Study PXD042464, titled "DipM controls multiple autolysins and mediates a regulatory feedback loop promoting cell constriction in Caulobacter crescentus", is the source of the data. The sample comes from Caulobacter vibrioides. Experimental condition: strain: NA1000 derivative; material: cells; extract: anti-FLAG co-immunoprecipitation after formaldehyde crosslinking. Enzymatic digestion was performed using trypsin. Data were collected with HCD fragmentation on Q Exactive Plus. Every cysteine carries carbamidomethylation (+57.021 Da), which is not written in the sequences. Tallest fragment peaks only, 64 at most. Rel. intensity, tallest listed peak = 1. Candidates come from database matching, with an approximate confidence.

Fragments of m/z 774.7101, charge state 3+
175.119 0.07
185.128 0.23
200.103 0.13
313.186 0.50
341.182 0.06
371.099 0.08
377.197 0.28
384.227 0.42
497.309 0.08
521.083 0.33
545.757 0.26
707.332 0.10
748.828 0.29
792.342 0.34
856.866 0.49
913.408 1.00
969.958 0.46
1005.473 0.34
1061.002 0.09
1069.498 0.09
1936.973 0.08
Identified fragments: y1 +R 175.119; y3 +AM 377.197; y11^2+ 545.757; y15^2+ 748.828; y16^2+ +S 792.342; y17^2+ +E 856.866; y18^2+ +L 913.408; y19^2+ +I 969.958; y20^2+ +A 1005.473; y21^2+ +Q 1069.498; b2 +AL 185.128; b3 +Q 313.186; b4 +A 384.227; b5 +I 497.309; y21-NH3^2+ 1061.002; int QA 200.103
Peptide call: ALQAILESGAYDRDGAAAGDAMR
Estimated confidence: 0.90
Elemental formula: C96H156N30O35S
Calculated monoisotopic mass: 2321.1070 Da
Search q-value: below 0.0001
Species: Caulobacter vibrioides
Precursor neutral mass: 2321.108 Da